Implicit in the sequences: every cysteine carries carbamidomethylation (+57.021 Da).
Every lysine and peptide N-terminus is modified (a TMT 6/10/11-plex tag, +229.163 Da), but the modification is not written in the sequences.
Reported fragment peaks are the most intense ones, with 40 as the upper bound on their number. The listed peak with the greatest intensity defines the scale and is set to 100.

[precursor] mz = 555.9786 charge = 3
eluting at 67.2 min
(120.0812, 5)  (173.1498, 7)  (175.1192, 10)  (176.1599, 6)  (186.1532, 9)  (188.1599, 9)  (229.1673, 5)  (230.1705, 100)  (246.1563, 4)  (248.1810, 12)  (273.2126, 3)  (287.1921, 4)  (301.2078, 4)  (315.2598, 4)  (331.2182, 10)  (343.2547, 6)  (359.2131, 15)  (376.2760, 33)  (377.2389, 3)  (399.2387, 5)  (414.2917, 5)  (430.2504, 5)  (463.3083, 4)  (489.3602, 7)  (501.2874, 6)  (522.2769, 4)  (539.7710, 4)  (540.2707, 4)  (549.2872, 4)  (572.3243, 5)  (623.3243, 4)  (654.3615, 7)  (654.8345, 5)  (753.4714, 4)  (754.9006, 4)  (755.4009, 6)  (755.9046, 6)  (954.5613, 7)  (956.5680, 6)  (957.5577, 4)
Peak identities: y1 +K (376.2760), y2 +L (489.3602), y11(2+) (654.3615), b1 +E (359.2131), b2 +A (430.2504), b3 +A (501.2874), b4 +A (572.3243), a1 (331.2182), tag ion (230.1705)
Peptide call: EAAAPAENTALK with a sodium ion in place of a proton (+21.982 Da) (unlocalised)
Certainty: 90%
Measured neutral mass: 1664.914 Da

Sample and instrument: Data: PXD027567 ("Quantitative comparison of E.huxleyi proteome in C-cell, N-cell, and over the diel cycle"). The origin of the sample is Emiliania huxleyi. Quantitative TMT proteomics of whole-cell Emiliania huxleyi proteome over a 24 hour light/dark cycle, and comparing calcifying C-cells with non-calcifying N-cells. The design samples time points across the diel cycle. The peptides result from digestion with trypsin. Mass spectrometer: Q Exactive HF. Fragmentation method: HCD.